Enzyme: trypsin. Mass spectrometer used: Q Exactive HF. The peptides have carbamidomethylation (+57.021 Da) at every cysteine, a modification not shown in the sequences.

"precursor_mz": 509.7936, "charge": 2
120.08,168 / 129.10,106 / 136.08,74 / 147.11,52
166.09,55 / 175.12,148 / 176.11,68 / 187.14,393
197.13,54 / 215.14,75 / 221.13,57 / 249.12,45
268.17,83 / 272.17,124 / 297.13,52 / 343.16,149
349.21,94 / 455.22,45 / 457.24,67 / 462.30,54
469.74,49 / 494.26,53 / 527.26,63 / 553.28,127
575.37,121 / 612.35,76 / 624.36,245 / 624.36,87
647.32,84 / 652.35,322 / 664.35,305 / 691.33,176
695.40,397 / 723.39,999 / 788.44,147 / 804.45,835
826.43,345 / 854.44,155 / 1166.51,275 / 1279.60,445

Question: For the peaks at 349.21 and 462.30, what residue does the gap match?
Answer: Delta = 113.09; match: leucine or isoleucine (L/I) (residue mass 113.08).

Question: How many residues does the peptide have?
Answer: A total of 9 residues.

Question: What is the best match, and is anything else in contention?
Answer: TINDLLTTK - 0.99

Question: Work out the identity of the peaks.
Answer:
129.10	y1-H2O
147.11	y1
187.14	a2
197.13	b2-H2O
215.14	b2
343.16	int(IND)
349.21	y3
462.30	y4
575.37	y5
804.45	y7

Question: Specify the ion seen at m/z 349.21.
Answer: m/z 349.21 represents y3, namely the last 3 residues (TTK), charge 1+.